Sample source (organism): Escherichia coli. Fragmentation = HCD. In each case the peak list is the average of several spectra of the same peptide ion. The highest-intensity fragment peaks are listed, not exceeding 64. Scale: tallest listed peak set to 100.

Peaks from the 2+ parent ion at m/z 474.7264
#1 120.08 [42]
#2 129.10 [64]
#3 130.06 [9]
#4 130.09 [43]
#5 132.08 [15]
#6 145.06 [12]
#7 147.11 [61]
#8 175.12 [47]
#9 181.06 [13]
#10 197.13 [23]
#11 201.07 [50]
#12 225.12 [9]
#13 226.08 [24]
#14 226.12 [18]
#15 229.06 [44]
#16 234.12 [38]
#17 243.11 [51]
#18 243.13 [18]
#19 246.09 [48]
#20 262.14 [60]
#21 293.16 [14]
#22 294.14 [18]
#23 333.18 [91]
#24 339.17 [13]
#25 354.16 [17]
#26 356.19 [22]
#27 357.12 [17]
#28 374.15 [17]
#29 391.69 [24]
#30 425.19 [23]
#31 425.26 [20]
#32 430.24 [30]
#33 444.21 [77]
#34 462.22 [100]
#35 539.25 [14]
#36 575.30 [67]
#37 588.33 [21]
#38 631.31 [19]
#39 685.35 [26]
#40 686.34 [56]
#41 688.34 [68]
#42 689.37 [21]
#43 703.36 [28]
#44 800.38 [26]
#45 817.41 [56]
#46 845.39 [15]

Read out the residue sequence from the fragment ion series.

With a charge of 2+, the precursor at m/z 474.7264 amounts to 947.438 Da as a neutral molecule.

The y ladder begins at 19.018 (water plus a proton) and is read from the C-terminus:
y1 147.11: +128.09 = K
y2 262.14: +115.03 = D
y3 333.18: +71.04 = A
y4 462.22: +129.04 = E
y5 575.30: +113.08 = L/I
y6 703.36: +128.06 = Q
y7 817.41: +114.05 = N
From the last y ion to the intact peptide (MH+): 131.04 = M

The b series goes from the N-terminus, and its starting value is a proton (1.007):
b2 246.09: +245.08 = a gap that may be M + N (this step gives no order)
b3 374.15: +128.06 = Q

We match the spectrum to MNQIEADK, calculated mass 947.438 Da. The masses do not tell L from I, so that choice is not read from the ladders.

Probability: 99%
Explained peaks:
- 147.11: y1
- 262.14: y2
- 333.18: y3
- 462.22: y4
- 575.30: y5
- 703.36: y6
- 817.41: y7
- 246.09: b2
- 374.15: b3
- 129.10: y1-H2O
- 130.09: y1-NH3
- 444.21: y4-H2O
- 685.35: y6-H2O
- 686.34: y6-NH3
- 800.38: y7-NH3
- 229.06: b2-NH3
- 357.12: b3-NH3
- 225.12: int(IE-H2O)
- 243.11: int(NQ)
- 243.13: int(IE)
- 356.19: int(NQI)